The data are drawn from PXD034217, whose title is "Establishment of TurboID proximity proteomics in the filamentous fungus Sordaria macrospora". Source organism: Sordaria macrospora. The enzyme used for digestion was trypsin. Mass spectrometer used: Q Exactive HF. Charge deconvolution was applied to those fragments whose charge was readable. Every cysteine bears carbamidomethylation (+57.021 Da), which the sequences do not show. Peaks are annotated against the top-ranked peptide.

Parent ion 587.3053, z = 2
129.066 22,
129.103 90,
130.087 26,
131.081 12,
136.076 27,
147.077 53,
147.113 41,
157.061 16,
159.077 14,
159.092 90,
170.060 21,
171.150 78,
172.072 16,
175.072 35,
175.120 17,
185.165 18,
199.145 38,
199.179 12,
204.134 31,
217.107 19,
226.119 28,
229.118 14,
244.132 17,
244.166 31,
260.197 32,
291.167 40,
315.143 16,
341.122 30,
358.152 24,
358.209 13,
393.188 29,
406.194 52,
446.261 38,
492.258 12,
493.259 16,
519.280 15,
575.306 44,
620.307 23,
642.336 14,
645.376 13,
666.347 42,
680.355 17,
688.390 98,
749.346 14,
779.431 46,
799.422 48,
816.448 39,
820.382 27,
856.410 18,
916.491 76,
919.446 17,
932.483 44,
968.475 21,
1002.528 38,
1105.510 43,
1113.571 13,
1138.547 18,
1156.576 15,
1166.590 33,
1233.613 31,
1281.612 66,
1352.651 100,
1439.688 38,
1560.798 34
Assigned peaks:
129.103 → y1-18
130.087 → y1-17
147.113 → y1
159.092 → imm W
172.072 → b2
260.197 → y2
341.122 → b3-17
358.152 → b3
446.261 → y4
493.259 → y8-17^2
575.306 → y5
688.390 → y6
799.422 → y7-17
816.448 → y7
1002.528 → y8
Interpretation: GNWQLEGELK - 0.90
Elemental formula: C52H80N14O17 | Calculated monoisotopic mass: 1172.5826 Da | Share of listed intensity explained: 32% | Bond coverage: 7 of 9 | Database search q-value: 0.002 | From protein: BCAS2 protein (SMACR_03234, A0A8S8ZWN6) | Protein positions: 149-158 | Observed mass: 1172.596 Da | Peptide ends: one end was not made by the enzyme